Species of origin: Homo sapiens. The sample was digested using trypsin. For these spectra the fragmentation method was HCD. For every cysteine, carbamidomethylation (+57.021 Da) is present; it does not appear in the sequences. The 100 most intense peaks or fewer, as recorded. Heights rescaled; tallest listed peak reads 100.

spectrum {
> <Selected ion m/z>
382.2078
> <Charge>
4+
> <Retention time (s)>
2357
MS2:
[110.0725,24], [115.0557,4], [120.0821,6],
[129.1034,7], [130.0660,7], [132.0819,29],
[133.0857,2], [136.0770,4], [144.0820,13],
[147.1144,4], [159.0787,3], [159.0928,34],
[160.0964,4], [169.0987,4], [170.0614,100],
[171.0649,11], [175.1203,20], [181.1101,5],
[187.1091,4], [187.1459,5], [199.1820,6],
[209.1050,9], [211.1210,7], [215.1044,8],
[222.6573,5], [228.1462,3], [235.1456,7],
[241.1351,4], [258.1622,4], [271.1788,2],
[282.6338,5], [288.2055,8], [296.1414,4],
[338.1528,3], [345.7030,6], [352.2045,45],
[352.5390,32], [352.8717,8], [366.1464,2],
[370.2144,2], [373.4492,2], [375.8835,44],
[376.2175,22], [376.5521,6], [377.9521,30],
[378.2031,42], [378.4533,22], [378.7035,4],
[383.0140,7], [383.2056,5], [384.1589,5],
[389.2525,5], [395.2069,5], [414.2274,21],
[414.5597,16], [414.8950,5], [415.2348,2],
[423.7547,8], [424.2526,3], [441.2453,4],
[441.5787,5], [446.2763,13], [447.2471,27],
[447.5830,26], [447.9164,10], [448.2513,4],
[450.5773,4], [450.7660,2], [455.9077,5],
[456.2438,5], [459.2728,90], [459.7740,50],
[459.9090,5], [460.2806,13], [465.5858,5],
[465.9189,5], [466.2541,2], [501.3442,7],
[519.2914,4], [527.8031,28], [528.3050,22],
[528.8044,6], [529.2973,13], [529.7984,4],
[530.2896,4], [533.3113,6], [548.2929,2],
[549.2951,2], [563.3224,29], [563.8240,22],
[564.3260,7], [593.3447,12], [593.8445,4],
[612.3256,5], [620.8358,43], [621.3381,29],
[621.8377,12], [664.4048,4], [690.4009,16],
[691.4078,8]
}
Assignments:
175.12 y1
288.21 y2
389.25 y3
446.28 y4
593.34 y5
690.40 y6
345.70 y6 2+
423.75 y7 2+
459.27 y8 2+
527.80 y9 2+
352.20 y9 3+
563.32 y10 2+
375.88 y10 3+
620.84 y11 2+
414.23 y11 3+
447.25 y12 3+
271.18 y2-NH3
519.29 y9-NH3 2+
612.33 y11-NH3 2+
296.14 b5-H2O 2+
258.16 a2
377.95 precursor-NH3 4+
159.08 int(GT)
181.11 int(AH-CO)
187.11 int(VD-CO)
209.11 int(AH)
215.10 int(VD)
228.15 int(AR)
110.07 imm(H)
120.08 imm(F)
159.09 imm(W)
160.10 imm(W) iso1
352.54 y9 3+ iso1
352.87 y9 3+ iso2
376.22 y10 3+ iso1
376.55 y10 3+ iso2
378.20 precursor-NH3 4+ iso1
378.45 precursor-NH3 4+ iso2
378.70 precursor-NH3 4+ iso3
414.56 y11 3+ iso1
414.90 y11 3+ iso2
424.25 y7 2+ iso1
447.58 y12 3+ iso1
447.92 y12 3+ iso2
448.25 y12 3+ iso3
459.77 y8 2+ iso1
528.31 y9 2+ iso1
528.80 y9 2+ iso2
563.82 y10 2+ iso1
564.33 y10 2+ iso2
621.34 y11 2+ iso1
621.84 y11 2+ iso2
691.41 y6 iso1
Hits:
#1 WVDAHARPFGTIR (99%)
Monoisotopic mass: 1524.7950 Da; Error: +4.7 ppm; Matched intensity: 72%; Bond coverage: 12 of 12; Protein match: Three-prime repair exonuclease 1 (TREX1, Q9NSU2); Residues: 218-230; Protein's organism: Homo sapiens